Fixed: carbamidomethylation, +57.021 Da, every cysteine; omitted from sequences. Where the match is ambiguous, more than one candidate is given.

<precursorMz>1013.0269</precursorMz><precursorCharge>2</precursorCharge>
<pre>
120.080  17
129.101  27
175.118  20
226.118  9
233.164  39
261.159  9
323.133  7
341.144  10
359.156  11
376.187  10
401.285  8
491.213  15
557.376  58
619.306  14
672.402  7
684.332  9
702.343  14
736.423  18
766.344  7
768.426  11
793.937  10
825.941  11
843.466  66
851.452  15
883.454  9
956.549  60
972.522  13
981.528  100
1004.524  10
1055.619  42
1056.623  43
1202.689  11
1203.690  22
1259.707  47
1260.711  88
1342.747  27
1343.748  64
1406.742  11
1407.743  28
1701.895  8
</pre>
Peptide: FIDDKM[+15.9949]GFVLGNDGVLLR (0.99)
Theoretical neutral mass: 2024.0401 Da | Mass error: -0.4 ppm | From protein: Photosynthesis system II assembly factor Ycf48/Hcf136-like domain-containing protein (KIW84_074030, A0A9D4ZY36) | Position in protein: 374-391 | Organism: Pisum sativum | Precursor neutral mass: 2024.039 Da | Order not shown by the fragments: F1-I2, G11-N12, G14-V15
Peak assignments:
ion	m/z
immonium F	120.08
y1	175.12
a2	233.16
b2	261.16
internal DDK	359.16
b3	376.19
y3	401.29
b4	491.21
y5	557.38
b5	619.31
y6	672.40
b6-CH4SO	702.34
b6	766.34
y7-H2O	768.43
y8	843.47
y9	956.55
y10	1055.62
y10+i	1056.62
y11	1202.69
y12	1259.71
y13-CH4SO	1342.75
y13	1406.74

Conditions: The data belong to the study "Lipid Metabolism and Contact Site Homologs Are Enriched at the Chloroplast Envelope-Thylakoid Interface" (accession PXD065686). The sample originates from Lathyrus oleraceus. Sample conditions: material: chloroplast membrane fraction; extract: sucrose gradient membrane fraction, in-gel tryptic digest. Protease: trypsin. Instrument of acquisition: Orbitrap Eclipse.